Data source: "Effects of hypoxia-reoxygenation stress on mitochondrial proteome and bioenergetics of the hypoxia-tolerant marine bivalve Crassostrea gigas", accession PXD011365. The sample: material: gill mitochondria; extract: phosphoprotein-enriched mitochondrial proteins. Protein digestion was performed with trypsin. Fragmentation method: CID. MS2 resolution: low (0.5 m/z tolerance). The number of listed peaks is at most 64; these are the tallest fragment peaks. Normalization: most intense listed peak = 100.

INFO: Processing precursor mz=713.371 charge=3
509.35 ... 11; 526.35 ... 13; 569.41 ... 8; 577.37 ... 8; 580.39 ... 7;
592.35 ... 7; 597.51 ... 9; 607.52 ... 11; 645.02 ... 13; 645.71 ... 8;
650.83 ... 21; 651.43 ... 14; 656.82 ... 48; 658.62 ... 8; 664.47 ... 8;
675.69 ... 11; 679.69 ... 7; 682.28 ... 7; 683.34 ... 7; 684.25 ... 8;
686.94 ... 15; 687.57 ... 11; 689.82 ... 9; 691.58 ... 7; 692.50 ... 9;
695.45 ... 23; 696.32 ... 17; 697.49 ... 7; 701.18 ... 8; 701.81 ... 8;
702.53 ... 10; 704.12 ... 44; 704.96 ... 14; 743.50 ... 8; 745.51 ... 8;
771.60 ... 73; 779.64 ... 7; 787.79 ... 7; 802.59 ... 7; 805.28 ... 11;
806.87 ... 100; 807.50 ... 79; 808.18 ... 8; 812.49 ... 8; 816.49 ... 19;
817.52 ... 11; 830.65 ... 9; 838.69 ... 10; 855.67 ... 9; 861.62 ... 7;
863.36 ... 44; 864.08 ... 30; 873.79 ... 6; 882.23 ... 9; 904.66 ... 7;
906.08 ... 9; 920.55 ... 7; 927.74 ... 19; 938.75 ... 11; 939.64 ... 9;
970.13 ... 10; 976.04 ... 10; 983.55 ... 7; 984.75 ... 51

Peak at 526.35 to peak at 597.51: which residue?
The gap comes to 71.16. The residue that fits is alanine (A), residue mass 71.04.

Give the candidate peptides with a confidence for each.
AVNQIAGALFTIHGPGDVSDR
Match confidence: 99%

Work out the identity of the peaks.
- b5, 526.35
- y11++, 577.37
- b6-NH3, 580.39
- b6, 597.51
- y12++, 650.83
- y19+++, 656.82
- y15++, 771.60
- y16++, 806.87
- y17++, 863.36
- y18++, 927.74
- y19++, 984.75

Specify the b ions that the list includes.
b5 and b6.

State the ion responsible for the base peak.
Identity of m/z 806.87: y16++ - the last 16 residues (AGALFTIHGPGDVSDR), charge 2+.

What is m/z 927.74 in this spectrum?
The ion y18++ accounts for m/z 927.74: the last 18 residues (QIAGALFTIHGPGDVSDR), charge 2+.

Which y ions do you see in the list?
y11, y12, y15, y16, y17, y18 and y19.